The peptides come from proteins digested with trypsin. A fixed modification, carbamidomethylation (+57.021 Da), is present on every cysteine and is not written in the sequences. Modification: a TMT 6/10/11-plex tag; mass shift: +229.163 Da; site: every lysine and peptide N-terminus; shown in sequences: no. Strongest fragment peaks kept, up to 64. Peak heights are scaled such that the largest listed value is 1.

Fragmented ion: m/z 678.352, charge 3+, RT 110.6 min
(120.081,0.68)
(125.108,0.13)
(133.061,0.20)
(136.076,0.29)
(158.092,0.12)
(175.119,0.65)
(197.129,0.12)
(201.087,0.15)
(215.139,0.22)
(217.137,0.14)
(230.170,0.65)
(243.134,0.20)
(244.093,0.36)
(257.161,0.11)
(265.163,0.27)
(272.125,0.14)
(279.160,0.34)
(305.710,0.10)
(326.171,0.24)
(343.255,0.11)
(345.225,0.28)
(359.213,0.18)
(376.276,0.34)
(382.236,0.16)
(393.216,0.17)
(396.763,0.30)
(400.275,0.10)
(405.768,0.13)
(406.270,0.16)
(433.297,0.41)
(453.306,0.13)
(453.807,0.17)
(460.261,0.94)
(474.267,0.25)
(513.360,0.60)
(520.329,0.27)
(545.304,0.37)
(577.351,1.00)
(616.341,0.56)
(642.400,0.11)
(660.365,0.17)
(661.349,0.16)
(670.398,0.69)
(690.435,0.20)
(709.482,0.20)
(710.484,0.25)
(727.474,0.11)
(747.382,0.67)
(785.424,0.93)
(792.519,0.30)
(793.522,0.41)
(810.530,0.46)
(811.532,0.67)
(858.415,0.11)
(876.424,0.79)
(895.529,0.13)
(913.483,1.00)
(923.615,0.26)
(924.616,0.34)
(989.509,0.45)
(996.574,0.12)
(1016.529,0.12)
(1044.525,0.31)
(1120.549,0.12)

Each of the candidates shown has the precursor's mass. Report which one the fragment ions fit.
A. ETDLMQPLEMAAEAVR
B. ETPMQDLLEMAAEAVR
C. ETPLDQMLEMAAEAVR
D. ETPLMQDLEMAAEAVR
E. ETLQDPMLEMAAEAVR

Answer: C, ETPLDQMLEMAAEAVR. Series b and y, matched ions: 11 for A, 11 for B, 15 for C, 12 for D and 13 for E.

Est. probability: 0.90
Identified fragments:
- 158.092: y1-NH3
- 175.119: y1
- 201.087: AE internal
- 215.139: LE-CO internal
- 230.170: whole tag
- 243.134: LE internal
- 244.093: DQ internal
- 257.161: y2-NH3
- 272.125: AAE internal
- 326.171: PLD internal
- 345.225: y3
- 359.213: b1
- 460.261: b2
- 474.267: y4
- 545.304: y5
- 616.341: y6
- 642.400: a4
- 670.398: b4
- 747.382: y7
- 785.424: b5
- 858.415: y8-H2O
- 876.424: y8
- 913.483: b6
- 989.509: y9
- 1016.529: a7
- 1044.525: b7
- 1120.549: y10